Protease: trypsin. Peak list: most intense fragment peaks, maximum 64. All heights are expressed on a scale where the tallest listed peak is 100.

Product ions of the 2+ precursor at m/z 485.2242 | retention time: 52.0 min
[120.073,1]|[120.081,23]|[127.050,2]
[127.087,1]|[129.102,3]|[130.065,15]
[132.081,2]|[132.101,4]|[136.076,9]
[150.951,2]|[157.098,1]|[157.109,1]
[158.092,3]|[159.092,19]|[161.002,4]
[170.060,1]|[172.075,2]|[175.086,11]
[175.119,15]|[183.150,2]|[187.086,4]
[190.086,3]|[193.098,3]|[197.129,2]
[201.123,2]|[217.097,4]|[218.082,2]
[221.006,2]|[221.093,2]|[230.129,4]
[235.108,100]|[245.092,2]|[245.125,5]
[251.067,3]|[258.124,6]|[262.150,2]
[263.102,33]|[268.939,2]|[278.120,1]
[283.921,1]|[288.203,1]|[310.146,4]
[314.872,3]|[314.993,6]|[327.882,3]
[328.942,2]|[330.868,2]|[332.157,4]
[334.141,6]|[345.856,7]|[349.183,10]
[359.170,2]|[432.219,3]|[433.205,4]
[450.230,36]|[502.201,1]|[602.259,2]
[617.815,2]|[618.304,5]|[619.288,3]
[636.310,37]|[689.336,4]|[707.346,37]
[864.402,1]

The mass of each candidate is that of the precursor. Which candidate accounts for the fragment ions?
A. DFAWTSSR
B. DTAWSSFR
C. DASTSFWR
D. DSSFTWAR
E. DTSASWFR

A

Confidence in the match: almost certain, 99%
Fragment assignments: 120.08 [imm(F)]; 157.11 [y1-H2O]; 158.09 [y1-NH3]; 159.09 [imm(W)]; 175.12 [y1]; 230.13 [internal AW-CO]; 235.11 [a2]; 245.09 [b2-H2O]; 245.13 [y2-NH3]; 258.12 [internal AW]; 262.15 [y2]; 263.10 [b2]; 310.15 [y5-NH3(2+)]; 332.16 [y3-NH3]; 334.14 [b3]; 349.18 [y3]; 359.17 [internal AWT]; 432.22 [y4-H2O]; 433.21 [y4-NH3]; 450.23 [y4]; 618.30 [y5-H2O]; 619.29 [y5-NH3]; 636.31 [y5]; 689.34 [y6-H2O]; 707.35 [y6]